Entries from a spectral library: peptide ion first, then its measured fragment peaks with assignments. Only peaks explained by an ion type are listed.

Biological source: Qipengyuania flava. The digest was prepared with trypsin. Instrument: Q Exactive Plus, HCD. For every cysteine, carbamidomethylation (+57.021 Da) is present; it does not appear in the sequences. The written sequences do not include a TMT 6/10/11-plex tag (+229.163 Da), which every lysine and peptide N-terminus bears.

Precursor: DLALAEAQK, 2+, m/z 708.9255
230.1696[100.00] (intact tag)
345.1966[47.60] (b1)
376.2758[27.58] (y1)
458.2815[39.61] (b2)
501.3221[27.29] (a3)
504.3360[8.58] (y2)
529.3191[58.41] (b3)
575.3719[33.48] (y3)
642.4003[36.32] (b4)
704.4134[11.76] (y4)
713.4339[12.19] (b5)
775.4520[31.11] (y5)
842.4825[24.05] (b6)
885.5247[40.82] (a7)
913.5176[9.88] (b7)
959.5663[14.11] (y7)
How sure: 99%

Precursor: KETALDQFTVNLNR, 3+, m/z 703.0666
112.0867[7.01] (imm R-NH3)
120.0807[20.07] (imm F)
175.1187[39.12] (y1)
230.1696[65.30] (intact tag)
272.1341[10.57] (y2-NH3)
358.7382[16.85] (b2 2+)
409.2620[26.66] (b3 2+)
444.7802[33.87] (b4 2+)
501.3218[20.93] (b5 2+)
516.2883[16.02] (y4)
558.8355[100.00] (b6 2+)
615.3571[11.12] (y5)
622.8649[38.58] (b7 2+)
696.4026[15.26] (b8 2+)
697.0645[14.46] (precursor-H2O 3+)
697.3930[31.79] (precursor-NH3 3+)
716.3995[26.82] (y6)
737.9190[16.99] (b9-H2O 2+)
746.9221[13.74] (b9 2+)
863.4694[26.36] (y7)
974.5012[10.32] (y8-NH3)
991.5295[32.45] (y8)
1106.5618[15.31] (y9)
1219.6310[6.86] (y10)
How sure: 99%

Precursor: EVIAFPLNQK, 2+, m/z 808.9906
230.1695[58.17] (intact tag)
331.2188[15.21] (a1)
359.2105[52.66] (b1)
376.2747[24.92] (y1)
430.2825[12.82] (a2)
458.2803[69.29] (b2)
504.3343[9.51] (y2)
571.3624[56.69] (b3)
618.3753[20.80] (y3)
642.4003[82.09] (b4)
789.4659[56.92] (b5)
800.4796[16.79] (precursor-NH3 2+)
811.4774[5.23] (y5-NH3)
828.5101[100.00] (y5)
975.5851[32.28] (y6)
1046.6293[28.53] (y7)
1113.6396[4.38] (b8)
1159.7070[17.70] (y8)
1258.7559[8.44] (y9)
How sure: 99%

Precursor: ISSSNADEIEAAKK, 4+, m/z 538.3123
102.0552[12.30] (imm E)
187.0707[4.18] (AD internal)
215.1382[4.69] (EI-CO internal)
230.1698[29.71] (intact tag)
243.1326[2.34] (EI internal)
245.0765[10.94] (DE internal)
315.2574[4.60] (a1)
343.2545[11.62] (b1)
367.2713[11.05] (y2 2+)
376.2747[18.69] (y1)
402.2876[2.37] (a2)
402.7894[20.32] (y3 2+)
430.2830[9.64] (b2)
438.3063[58.01] (y4 2+)
493.8221[11.65] (y5-H2O 2+)
499.3065[4.98] (b3-H2O)
502.8275[100.00] (y5 2+)
517.3193[14.69] (b3)
559.3696[36.89] (y6 2+)
586.3406[13.09] (b4-H2O)
604.3489[17.31] (b4)
614.8898[9.94] (y7-H2O 2+)
623.8917[14.42] (y7 2+)
681.4058[16.89] (y8 2+)
690.3918[5.04] (a5)
716.9167[2.31] (y9 2+)
718.3906[33.30] (b5)
789.4260[8.31] (b6)
887.4210[5.42] (b7-NH3)
904.4547[19.49] (b7)
1016.4708[4.14] (b8-NH3)
1033.4956[20.25] (b8)
How sure: 99%

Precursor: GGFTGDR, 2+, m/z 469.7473
112.0870[16.43] (imm R-NH3)
120.0807[10.61] (imm F)
157.1076[2.46] (y1-H2O)
158.0923[25.12] (y1-NH3)
175.1186[100.00] (y1)
230.1696[29.65] (intact tag)
273.1186[5.55] (y2-NH3)
287.1906[2.70] (b1)
330.1389[5.82] (y3-NH3)
344.2123[11.00] (b2)
431.1866[2.68] (y4-NH3)
448.2141[2.09] (y4)
460.7411[6.62] (precursor-H2O 2+)
463.2885[10.51] (a3)
491.2793[16.47] (b3)
564.3320[2.46] (a4)
592.3295[13.38] (b4)
649.3528[9.40] (b5)
764.3737[38.41] (b6)
How sure: 99%